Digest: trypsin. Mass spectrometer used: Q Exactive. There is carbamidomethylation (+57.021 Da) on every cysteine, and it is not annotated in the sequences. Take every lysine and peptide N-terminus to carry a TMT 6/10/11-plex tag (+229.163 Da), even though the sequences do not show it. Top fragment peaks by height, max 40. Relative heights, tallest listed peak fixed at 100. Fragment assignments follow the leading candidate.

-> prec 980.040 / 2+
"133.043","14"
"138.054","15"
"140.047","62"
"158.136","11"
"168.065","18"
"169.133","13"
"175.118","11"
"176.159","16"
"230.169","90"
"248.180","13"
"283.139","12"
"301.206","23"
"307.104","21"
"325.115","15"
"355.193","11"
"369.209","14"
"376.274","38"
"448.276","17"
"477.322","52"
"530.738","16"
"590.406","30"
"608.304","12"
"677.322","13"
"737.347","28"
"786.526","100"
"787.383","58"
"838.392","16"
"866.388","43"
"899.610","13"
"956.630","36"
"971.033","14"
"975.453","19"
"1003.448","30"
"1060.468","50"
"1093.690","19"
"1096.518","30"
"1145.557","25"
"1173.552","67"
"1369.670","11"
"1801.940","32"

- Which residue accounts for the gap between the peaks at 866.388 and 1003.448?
  Taking the difference yields 137.060, in agreement with histidine (H), residue mass 137.059.

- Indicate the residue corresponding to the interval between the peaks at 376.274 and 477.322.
  The separation is 101.048, consistent with threonine (T) at residue mass 101.048.

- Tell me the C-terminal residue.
  The residue is lysine (K).

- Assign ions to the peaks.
  133.043 imm C(cam), 230.169 intact tag, 301.206 b1, 376.274 y1, 448.276 b2, 477.322 y2, 530.738 b7^2+, 590.406 y3, 608.304 b3, 737.347 b4, 786.526 y5, 838.392 a5, 866.388 b5, 899.610 y6, 956.630 y7, 971.033 prec-18^2+, 975.453 a6, 1003.448 b6, 1060.468 b7, 1093.690 y8, 1145.557 a8, 1173.552 b8, 1369.670 b10

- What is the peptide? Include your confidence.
  - AFCQ[Deamidated]EHGLPVITK, probability 0.99

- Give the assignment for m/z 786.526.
  mz=786.526; ion=y5; description=the last 5 residues (PVITK), charge 1+